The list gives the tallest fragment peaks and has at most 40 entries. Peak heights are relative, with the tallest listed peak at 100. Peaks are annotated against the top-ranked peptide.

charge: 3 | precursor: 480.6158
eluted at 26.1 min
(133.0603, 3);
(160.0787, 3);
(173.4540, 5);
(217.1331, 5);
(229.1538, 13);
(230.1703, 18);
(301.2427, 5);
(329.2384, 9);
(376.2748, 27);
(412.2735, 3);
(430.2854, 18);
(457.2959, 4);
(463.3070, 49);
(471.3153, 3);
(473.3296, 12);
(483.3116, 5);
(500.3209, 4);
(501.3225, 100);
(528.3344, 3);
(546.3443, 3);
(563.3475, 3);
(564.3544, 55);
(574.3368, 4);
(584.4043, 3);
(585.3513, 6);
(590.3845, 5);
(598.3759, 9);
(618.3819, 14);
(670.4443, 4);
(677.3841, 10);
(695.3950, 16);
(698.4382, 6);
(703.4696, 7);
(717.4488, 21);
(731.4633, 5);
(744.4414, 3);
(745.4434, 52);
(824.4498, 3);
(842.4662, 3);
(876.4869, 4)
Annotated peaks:
376.2748 y1 +K(+229.16)
463.3070 y2 +S
564.3544 y3 +T
695.3950 y4 +M
842.4662 y5 +F
329.2384 b1 +(+229.16)-V
430.2854 b2 +T
501.3225 b3 +A
598.3759 b4 +P
745.4434 b5 +F
876.4869 b6 +M
546.3443 y3-H2O
677.3841 y4-H2O
824.4498 y5-H2O
412.2735 b2-H2O
483.3116 b3-H2O
301.2427 a1
473.3296 a3
717.4488 a5
230.1703 tag ion
Candidate sequences:
- (+229.16)-VTAPFMTSK(+229.16) (confidence 0.99)
Formula: C60[13C]8H112N12[15N]2O17S; Matched intensity: 80%; Backbone bonds with an ion: 8 of 8; Neutral mass: 1438.826 Da; Order taken from the database: none

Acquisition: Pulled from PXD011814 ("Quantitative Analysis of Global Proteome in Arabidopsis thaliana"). The material is from Arabidopsis thaliana. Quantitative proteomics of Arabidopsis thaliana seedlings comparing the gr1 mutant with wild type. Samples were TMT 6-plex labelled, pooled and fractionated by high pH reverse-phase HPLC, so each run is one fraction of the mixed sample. Liquid nitrogen grinding, urea lysis, TCA precipitation, trypsin digestion, TMT 6-plex labelling, high pH RP-HPLC into 18 fractions, nanoLC-MS/MS on Q Exactive with EASY-nLC 1000. Conditions of this sample: material: seedling. The proteins had been digested by trypsin. The fragmentation method was HCD, and the measurements were made on Q Exactive.